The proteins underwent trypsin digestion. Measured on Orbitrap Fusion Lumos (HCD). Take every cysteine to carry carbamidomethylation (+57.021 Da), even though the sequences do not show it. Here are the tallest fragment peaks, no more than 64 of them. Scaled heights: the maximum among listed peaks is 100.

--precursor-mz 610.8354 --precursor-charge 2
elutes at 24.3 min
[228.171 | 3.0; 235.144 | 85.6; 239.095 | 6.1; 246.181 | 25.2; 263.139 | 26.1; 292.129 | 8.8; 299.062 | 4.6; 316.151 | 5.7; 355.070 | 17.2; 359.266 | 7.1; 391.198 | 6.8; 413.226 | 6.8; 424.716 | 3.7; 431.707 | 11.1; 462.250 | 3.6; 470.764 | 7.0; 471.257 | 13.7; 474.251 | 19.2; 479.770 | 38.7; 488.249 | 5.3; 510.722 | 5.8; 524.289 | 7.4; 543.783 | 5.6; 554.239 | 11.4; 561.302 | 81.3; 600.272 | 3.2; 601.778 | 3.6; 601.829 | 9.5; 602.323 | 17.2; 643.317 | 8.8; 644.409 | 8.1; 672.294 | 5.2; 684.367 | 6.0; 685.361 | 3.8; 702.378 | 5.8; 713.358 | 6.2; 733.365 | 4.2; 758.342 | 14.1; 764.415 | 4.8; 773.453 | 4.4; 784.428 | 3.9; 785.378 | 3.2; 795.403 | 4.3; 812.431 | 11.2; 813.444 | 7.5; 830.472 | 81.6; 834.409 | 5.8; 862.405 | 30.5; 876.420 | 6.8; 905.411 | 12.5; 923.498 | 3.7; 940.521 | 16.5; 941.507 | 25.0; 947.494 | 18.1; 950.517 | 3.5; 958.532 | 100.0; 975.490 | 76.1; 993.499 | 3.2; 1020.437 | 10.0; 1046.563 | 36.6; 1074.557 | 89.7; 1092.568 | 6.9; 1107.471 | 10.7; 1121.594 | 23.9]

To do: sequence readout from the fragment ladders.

The neutral mass of the precursor (m/z 610.8354, 2+) is 1219.656 Da.

The y ladder begins at 19.018 (water plus a proton) and is read from the C-terminus:
y2 246.181: +227.163 = possibly K + V
y3 359.266: +113.085 = L/I
y5 644.409: +285.143 = possibly E + R, or V + W
y6 773.453: +129.044 = E
y7 830.472: +57.019 = G
y8 958.532: +128.060 = Q
y9 1121.594: +163.062 = Y
Last y -> MH+ (whole peptide): 99.07 = V

Starting from a proton (1.007), the b series reads from the N-terminus:
b2 263.139: +262.132 = possibly V + Y
b3 391.198: +128.059 = Q
b 733.365: +342.167 = possibly R + W
b 862.405: +129.040 = E
b 975.490: +113.085 = L/I
b 1074.557: +99.067 = V
Spacing between the final b ion and MH+ minus water: 128.10 = K

b 733.365 plus y 644.409 differs from the neutral mass plus two protons by 156.10 = R

Match = VYQGERELVK, mass (calc.) = 1219.656 Da. These steps cannot tell L from I.

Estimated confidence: firm, 99%
Assignments:
246.181,y2 +VK
359.266,y3 +L
644.409,y5 +RE
773.453,y6 +E
830.472,y7 +G
958.532,y8 +Q
479.770,y8(2+)
1121.594,y9 +Y
561.302,y9(2+)
263.139,b2 +VY
391.198,b3 +Q
733.365,b6 +GER
862.405,b7 +E
431.707,b7(2+)
975.490,b8 +L
488.249,b8(2+)
1074.557,b9 +V
228.171,y2-H2O
813.444,y7-NH3
940.521,y8-H2O
941.507,y8-NH3
470.764,y8-H2O(2+)
471.257,y8-NH3(2+)
235.144,a2
834.409,a7
947.494,a8
1046.563,a9
601.829,precursor-H2O(2+)
602.323,precursor-NH3(2+)
292.129,internal-YQ